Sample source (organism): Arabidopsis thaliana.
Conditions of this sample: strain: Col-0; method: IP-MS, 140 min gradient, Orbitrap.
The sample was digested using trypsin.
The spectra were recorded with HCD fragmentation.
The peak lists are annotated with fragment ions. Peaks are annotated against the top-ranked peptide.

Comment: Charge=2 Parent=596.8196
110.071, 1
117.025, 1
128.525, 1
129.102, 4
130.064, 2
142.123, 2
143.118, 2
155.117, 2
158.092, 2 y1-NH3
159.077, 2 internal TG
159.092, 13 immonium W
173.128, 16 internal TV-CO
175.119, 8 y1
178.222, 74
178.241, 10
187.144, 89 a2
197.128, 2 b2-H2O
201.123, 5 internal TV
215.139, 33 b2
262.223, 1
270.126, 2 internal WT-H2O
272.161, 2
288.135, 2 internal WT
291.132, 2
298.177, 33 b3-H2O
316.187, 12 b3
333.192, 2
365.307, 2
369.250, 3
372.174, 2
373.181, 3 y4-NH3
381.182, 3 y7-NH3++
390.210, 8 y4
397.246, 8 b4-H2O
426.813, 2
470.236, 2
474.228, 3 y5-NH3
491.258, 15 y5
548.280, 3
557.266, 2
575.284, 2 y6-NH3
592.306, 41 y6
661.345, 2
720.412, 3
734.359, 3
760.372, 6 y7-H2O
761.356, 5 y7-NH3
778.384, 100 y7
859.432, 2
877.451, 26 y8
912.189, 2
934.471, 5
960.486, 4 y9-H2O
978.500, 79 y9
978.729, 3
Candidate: TITVWTTGSAR (99%)
Mods: none | Mass error: -0.1 ppm | Share of listed intensity explained: 79% | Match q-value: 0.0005